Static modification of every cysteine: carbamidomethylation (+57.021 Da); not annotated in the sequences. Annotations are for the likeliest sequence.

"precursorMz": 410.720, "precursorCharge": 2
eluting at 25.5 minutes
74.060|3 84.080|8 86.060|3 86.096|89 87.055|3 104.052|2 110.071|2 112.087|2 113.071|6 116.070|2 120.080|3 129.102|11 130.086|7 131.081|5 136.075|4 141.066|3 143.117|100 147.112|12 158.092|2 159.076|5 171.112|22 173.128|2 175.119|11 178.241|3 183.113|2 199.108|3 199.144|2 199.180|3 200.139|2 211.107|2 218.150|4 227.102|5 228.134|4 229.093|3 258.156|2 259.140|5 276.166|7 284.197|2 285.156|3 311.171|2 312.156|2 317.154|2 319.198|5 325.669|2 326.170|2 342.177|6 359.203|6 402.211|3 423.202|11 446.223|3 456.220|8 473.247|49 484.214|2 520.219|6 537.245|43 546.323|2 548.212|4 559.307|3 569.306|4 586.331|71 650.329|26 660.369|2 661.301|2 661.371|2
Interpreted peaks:
- 175.119: y1
- 276.166: y2
- 423.202: y3
- 537.245: y4
- 650.329: y5
- 325.669: y5(2+)
- 171.112: b2
- 284.197: b3
- 158.092: y1-17
- 258.156: y2-18
- 259.140: y2-17
- 359.203: y3-64
- 473.247: y4-64
- 520.219: y4-17
- 586.331: y5-64
- 317.154: y5-17(2+)
- 143.117: a2
- 402.211: precursor-17(2+)
- 200.139: internal LN-28
- 228.134: internal LN
- 74.060: immonium T
- 86.096: immonium L/I
- 87.055: immonium N
- 104.052: immonium M
- 112.087: immonium R-17
Top hit: GLLNM(+15.99)TR 99%
Chemical formula: C33H61N11O11S; Calculated monoisotopic mass: 819.4273 Da; Matched intensity: 76%; Bonds covered: 5 of 6; Precursor neutral mass: 819.425 Da; Order not fixed by the main ion series: G1-L2

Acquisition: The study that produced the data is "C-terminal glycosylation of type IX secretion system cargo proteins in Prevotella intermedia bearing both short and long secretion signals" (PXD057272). Source organism: Prevotella intermedia ATCC 25611 = DSM 20706. Sample conditions: strain: ATCC 25611; medium: brain-heart infusion and tryptic soy broth with hemin, vitamin K and cysteine; time: 24 h growth. Proteolysis: trypsin. Source instrument: Orbitrap Fusion Lumos.